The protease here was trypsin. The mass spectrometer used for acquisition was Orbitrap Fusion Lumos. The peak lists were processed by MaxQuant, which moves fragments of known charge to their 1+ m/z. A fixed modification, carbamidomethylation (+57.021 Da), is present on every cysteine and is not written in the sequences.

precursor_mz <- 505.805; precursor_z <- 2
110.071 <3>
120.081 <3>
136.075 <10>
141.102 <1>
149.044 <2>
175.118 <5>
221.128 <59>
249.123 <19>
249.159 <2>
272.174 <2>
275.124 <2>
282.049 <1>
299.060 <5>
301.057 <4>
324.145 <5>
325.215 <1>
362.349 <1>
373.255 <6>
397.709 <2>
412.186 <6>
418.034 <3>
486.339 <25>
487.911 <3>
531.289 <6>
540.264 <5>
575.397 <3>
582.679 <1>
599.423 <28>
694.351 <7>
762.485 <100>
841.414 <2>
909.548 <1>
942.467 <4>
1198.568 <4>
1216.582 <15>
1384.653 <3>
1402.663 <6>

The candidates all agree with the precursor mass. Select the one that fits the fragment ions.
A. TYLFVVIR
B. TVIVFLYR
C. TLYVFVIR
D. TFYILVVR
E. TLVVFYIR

D. Looking at matched b and y ions, we get 3 for A, 2 for B, 2 for C, 8 for D and 2 for E.

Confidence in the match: near certain, 99%
Peaks accounted for:
F immonium 120.081
Y immonium 136.075
y(1) 175.118
a(2) 221.128
b(2) 249.123
y(3) 373.255
b(3) 412.186
y(4) 486.339
y(5) 599.423
y(6) 762.485
y(7) 909.548